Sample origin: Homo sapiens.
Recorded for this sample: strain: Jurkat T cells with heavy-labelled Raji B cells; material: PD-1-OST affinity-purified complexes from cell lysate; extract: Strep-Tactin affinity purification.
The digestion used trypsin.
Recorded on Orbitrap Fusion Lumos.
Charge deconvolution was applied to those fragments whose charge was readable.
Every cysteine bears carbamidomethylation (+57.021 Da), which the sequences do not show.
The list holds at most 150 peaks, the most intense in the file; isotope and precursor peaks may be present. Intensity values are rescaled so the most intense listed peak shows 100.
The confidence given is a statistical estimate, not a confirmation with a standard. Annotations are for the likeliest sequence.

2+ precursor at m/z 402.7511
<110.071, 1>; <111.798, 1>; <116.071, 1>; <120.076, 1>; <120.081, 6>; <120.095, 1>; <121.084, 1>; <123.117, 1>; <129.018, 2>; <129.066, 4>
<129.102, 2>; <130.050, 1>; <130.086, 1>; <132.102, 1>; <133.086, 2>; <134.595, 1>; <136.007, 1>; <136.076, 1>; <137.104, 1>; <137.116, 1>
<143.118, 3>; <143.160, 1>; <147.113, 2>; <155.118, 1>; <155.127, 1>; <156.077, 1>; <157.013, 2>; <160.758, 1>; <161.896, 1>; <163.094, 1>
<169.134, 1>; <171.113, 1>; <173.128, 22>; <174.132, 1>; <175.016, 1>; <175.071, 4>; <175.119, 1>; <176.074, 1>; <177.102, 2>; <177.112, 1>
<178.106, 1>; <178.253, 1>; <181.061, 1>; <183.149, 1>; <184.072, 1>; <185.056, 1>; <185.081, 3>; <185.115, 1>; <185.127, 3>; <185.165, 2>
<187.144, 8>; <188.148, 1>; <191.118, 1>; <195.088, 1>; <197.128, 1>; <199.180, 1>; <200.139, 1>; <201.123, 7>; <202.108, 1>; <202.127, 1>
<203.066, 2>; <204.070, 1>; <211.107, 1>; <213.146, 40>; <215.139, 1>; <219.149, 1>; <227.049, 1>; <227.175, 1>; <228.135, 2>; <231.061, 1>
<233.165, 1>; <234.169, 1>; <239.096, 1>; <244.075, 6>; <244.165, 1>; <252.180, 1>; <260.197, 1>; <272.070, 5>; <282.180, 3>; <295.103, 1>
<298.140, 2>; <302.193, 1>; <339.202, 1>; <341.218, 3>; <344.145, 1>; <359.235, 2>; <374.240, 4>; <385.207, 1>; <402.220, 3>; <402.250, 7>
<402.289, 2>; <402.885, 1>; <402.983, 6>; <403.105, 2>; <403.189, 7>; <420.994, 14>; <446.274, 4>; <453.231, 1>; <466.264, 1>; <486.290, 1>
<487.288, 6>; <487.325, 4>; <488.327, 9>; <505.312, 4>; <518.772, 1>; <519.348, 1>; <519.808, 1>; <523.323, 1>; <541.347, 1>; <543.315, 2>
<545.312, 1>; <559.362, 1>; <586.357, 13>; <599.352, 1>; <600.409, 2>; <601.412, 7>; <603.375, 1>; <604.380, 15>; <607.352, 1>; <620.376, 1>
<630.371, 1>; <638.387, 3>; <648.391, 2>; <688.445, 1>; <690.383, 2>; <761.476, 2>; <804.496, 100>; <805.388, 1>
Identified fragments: -
Peptide matches: not identified
Observed mass: 803.488 Da